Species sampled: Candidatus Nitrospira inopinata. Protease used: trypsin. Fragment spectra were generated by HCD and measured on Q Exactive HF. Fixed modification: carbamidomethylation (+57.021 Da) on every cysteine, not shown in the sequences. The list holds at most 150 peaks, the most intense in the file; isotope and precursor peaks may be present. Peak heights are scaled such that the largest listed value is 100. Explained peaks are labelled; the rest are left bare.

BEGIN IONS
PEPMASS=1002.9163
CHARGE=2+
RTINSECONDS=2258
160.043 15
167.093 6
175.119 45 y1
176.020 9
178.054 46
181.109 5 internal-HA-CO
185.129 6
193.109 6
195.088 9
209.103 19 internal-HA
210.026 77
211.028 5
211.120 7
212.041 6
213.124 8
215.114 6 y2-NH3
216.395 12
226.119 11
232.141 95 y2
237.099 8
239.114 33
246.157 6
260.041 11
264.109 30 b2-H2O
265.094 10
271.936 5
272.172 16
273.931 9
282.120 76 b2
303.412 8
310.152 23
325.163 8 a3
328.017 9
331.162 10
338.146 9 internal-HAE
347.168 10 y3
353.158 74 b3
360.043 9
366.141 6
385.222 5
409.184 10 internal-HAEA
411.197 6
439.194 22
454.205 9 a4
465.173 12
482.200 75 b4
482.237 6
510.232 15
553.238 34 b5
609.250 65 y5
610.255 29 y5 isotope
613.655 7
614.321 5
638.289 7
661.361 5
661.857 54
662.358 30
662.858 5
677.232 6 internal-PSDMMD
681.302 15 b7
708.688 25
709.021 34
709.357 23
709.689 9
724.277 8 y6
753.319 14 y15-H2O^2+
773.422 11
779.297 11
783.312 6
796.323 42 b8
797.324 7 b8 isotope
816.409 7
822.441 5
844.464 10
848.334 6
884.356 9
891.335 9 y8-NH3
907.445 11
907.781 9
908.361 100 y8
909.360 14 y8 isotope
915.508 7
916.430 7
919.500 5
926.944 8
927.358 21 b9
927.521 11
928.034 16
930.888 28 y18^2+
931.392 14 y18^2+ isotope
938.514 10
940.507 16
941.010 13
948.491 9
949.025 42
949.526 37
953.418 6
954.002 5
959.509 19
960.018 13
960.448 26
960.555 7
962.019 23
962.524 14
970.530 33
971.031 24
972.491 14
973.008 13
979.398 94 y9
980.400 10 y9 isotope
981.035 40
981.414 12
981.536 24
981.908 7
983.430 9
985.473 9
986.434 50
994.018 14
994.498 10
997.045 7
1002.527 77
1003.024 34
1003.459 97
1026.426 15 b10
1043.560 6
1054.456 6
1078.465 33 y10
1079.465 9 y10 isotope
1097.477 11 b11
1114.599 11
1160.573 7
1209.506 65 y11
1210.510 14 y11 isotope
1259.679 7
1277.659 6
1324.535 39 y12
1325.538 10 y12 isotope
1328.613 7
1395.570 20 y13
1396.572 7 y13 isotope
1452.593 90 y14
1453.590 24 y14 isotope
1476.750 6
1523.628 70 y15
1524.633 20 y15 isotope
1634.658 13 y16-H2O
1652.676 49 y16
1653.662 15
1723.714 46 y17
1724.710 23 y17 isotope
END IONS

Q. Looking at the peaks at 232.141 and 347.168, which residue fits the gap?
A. Between the peaks lies a gap of 115.027, matching aspartate (D), for which the residue mass is 115.027.

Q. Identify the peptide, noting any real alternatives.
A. (+43.01)-THAEAGADMVAPSDMMDGR
How sure: probable, 90%

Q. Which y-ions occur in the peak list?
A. y1, y2, y3, y5, y6, y8, y9, y10, y11, y12, y13, y14, y15, y16, y17 and y18.

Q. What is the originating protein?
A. Delta-aminolevulinic acid dehydratase (hemB, A0A0S4KVS6), residues 153 to 171.